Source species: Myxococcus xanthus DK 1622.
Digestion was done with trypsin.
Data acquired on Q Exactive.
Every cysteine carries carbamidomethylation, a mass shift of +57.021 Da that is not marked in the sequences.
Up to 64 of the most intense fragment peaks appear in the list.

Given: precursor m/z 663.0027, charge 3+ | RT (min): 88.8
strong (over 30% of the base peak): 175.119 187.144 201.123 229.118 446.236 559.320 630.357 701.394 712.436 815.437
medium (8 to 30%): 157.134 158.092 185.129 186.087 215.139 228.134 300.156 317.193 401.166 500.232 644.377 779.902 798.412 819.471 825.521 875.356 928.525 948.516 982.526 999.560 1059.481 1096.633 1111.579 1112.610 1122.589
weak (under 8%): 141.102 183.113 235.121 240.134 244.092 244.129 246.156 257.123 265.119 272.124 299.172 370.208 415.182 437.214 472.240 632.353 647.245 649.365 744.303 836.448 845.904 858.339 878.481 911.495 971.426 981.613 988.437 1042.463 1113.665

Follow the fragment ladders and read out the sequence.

Given a precursor m/z of 663.0027 and a charge of 3+, the neutral mass equals 1985.986 Da.

With water plus a proton (19.018) as the starting point, the y ladder from the C-terminus reads:
y1 175.119: +156.101 = R
y2 246.156: +71.037 = A
y3 317.193: +71.037 = A
y4 446.236: +129.043 = E
y5 559.320: +113.084 = L/I
y6 630.357: +71.037 = A
y7 701.394: +71.037 = A
y8 815.437: +114.043 = N
y9 928.525: +113.088 = L/I
y10 999.560: +71.035 = A
Spacing between the final y ion and MH+: 987.43 = a gap, not read here

b series, read from the N-terminus, beginning at a proton (1.007):
b2 229.118: +228.111 = perhaps D + L/I, or E + V, or M + P (order unknown)
b3 300.156: +71.038 = A
b4 415.182: +115.026 = D
b? 875.356: +460.174 = a gap, not read here
b? 988.437: +113.081 = L/I
b? 1059.481: +71.044 = A

Together the steps give (228.111 Da)AD(460.174 Da)LALNAALEAAR, with each open stretch written as its mass. I and L are not distinguished.

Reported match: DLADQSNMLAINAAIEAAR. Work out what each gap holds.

- DL: calculated 228.111, observed 228.111
- QSNM: calculated 460.174, observed 460.174
Its calculated mass is 1985.984 Da, and the precursor gives 1985.986.

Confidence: 99%
Assigned peaks:
201.123 a2
815.437 y8
630.357 y6
229.118 b2
559.320 y5
701.394 y7
446.236 y4
175.119 y1
999.560 y10
875.356 b8
928.525 y9
317.193 y3
157.134 int. LA-CO
1059.481 b10
300.156 b3
185.129 int. LA
228.134 int. IN
158.092 y1-NH3
186.087 int. NA
798.412 y8-NH3
982.526 y10-NH3
299.172 int. AIN
257.123 int. NAA
246.156 y2
988.437 b9
911.495 y9-NH3
244.092 int. DQ
415.182 b4
272.124 int. EAA
370.208 int. AINA